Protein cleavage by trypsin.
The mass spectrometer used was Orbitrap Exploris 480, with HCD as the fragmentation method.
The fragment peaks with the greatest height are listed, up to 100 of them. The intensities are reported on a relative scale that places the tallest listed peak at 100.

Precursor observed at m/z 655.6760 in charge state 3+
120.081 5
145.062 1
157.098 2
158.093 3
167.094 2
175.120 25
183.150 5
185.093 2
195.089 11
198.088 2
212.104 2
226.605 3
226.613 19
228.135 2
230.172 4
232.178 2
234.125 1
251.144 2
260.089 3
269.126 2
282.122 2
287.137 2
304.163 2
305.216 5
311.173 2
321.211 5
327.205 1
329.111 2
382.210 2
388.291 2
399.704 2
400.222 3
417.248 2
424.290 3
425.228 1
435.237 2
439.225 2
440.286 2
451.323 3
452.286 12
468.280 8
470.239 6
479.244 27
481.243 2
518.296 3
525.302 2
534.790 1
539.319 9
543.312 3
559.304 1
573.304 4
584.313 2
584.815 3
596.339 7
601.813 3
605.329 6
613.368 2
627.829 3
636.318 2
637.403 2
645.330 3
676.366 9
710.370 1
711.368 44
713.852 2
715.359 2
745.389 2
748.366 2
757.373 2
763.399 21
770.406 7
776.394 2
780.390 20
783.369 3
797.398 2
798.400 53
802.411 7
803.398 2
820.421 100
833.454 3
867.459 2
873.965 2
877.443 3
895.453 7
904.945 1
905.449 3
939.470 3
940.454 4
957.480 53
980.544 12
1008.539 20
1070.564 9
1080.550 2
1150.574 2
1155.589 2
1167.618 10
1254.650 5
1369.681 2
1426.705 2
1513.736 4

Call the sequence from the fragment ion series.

For the precursor at m/z 655.6760 in charge state 3+, the neutral mass is 1964.006 Da.

y ladder from the C-terminus, baseline water + proton = 19.018:
y1 175.120: +156.102 = R
y2 304.163: +129.043 = E
y3 417.248: +113.085 = L/I
y4 518.296: +101.048 = T
y5 605.329: +87.033 = S
y6 676.366: +71.037 = A
y7 763.399: +87.033 = S
y8 820.421: +57.022 = G
y9 957.480: +137.059 = H
y10 1070.564: +113.084 = L/I
y11 1167.618: +97.054 = P
y12 1254.650: +87.032 = S
y13 1369.681: +115.031 = D
y14 1426.705: +57.024 = G
y15 1513.736: +87.031 = S
Taking the last y ion from MH+ leaves 451.28 = F with the terminal +304.21

Start at 1.007 (a proton) and follow the b series from the N-terminus:
b1 452.286: +451.279 = F with the terminal +304.21
b2 539.319: +87.033 = S
b3 596.339: +57.020 = G
b4 711.368: +115.029 = D
b5 798.400: +87.032 = S
b6 895.453: +97.053 = P
b7 1008.539: +113.086 = L/I

The assignment is (+304.21)-FSGDSPIHGSASTLER, and calculation gives its mass as 1963.992 Da. The ladders do not distinguish L from I.

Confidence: 0.99
Assignments:
* 120.081 = imm. F
* 145.062 = SG internal
* 157.098 = SP-CO internal
* 158.093 = y(1)-NH3
* 167.094 = HG-CO internal
* 175.120 = y(1)
* 185.093 = SP internal
* 195.089 = HG internal
* 260.089 = SGD internal
* 282.122 = HGS internal
* 287.137 = y(2)-NH3
* 304.163 = y(2)
* 305.216 = whole tag
* 400.222 = y(3)-NH3
* 417.248 = y(3)
* 424.290 = a(1)
* 435.237 = SPIH internal
* 452.286 = b(1)
* 470.239 = y(9)-H2O(2+)
* 479.244 = y(9)(2+)
* 518.296 = y(4)
* 539.319 = b(2)
* 573.304 = b(8)(2+)
* 584.313 = y(11)(2+)
* 596.339 = b(3)
* 601.813 = b(9)(2+)
* 605.329 = y(5)
* 627.829 = y(12)(2+)
* 636.318 = b(10)-H2O(2+)
* 645.330 = b(10)(2+)
* 676.366 = y(6)
* 711.368 = b(4)
* 713.852 = y(14)(2+)
* 715.359 = b(12)-H2O(2+)
* 745.389 = y(7)-H2O
* 748.366 = y(15)-H2O(2+)
* 757.373 = y(15)(2+)
* 763.399 = y(7)
* 770.406 = a(5)
* 780.390 = b(5)-H2O
* 798.400 = b(5)
* 802.411 = y(8)-H2O
* 803.398 = y(8)-NH3
* 820.421 = y(8)
* 867.459 = a(6)
* 877.443 = b(6)-H2O
* 895.453 = b(6)
* 939.470 = y(9)-H2O
* 940.454 = y(9)-NH3
* 957.480 = y(9)
* 980.544 = a(7)
* 1008.539 = b(7)
* 1070.564 = y(10)
* 1167.618 = y(11)
* 1254.650 = y(12)
* 1369.681 = y(13)
* 1426.705 = y(14)
* 1513.736 = y(15)